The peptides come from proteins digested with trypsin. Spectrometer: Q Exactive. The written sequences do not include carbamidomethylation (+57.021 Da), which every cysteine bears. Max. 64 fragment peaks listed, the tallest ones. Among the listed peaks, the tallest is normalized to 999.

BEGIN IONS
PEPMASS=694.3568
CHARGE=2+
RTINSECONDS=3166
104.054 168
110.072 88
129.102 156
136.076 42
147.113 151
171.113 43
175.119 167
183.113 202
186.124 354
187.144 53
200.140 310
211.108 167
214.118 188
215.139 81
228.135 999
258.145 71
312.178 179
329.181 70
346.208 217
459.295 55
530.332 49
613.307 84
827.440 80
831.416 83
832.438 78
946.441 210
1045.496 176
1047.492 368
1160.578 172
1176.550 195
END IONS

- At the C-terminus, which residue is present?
  K, lysine.

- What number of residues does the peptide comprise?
  The peptide is 13 residues long.

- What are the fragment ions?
  y1 +K at 147.113 | y3 +AQ at 346.208 | y4 +I at 459.295 | y5 +A at 530.332 | y8 +DAD at 831.416 | y9 +D at 946.441 | y10 +T at 1047.492 | y11 +L at 1160.578 | b2 +IN at 228.135 | y1-H2O at 129.102 | y2-NH3 at 258.145 | y3-NH3 at 329.181 | b2-NH3 at 211.108 | a2 at 200.140 | internal-LT-CO at 187.144 | internal-LT at 215.139

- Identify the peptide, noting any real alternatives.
  INLTDDADAIAQK
Probability correct: 99%
Next best: none in contention